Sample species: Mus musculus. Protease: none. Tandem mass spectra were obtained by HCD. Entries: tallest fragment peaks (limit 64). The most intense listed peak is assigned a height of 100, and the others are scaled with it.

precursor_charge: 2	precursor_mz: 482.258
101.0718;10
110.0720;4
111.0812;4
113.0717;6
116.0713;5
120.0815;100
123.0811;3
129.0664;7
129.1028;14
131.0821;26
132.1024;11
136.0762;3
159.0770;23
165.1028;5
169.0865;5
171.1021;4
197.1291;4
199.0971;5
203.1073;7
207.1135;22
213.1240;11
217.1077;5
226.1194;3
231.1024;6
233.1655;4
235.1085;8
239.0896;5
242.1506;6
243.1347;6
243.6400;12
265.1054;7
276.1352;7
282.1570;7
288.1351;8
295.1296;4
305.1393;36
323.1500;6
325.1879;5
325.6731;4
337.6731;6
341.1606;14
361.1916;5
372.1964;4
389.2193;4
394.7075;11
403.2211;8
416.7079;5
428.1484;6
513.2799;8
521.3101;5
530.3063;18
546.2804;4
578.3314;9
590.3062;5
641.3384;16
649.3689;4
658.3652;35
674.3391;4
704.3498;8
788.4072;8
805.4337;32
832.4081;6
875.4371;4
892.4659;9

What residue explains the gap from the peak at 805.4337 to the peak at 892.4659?
Peak-to-peak difference 87.0322; matches serine (S), residue mass 87.0320.

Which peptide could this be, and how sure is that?
ASFQRNQL, probability 99%

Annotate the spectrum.
mz,ion
101.0718,immonium Q
120.0815,immonium F
131.0821,a2
132.1024,y1
159.0770,b2
207.1135,int(SF-28)
235.1085,int(SF)
242.1506,y2-18
243.1347,y2-17
276.1352,int(FQ)
288.1351,b3-18
394.7075,y6-17^2
403.2211,y6^2
416.7079,b7^2
513.2799,y4-17
530.3063,y4
546.2804,int(FQRN)
590.3062,b5
641.3384,y5-17
658.3652,y5
704.3498,b6
788.4072,y6-17
805.4337,y6
832.4081,b7
875.4371,y7-17
892.4659,y7

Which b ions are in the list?
b2, b5, b6 and b7.

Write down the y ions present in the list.
y1, y4, y5, y6 and y7.

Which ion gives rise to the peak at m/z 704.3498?
The m/z 704.3498 peak is b6, meaning the first 6 residues (ASFQRN), charge 1+.

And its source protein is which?
Secretogranin-2 (Scg2, Q03517), residues 28 to 35.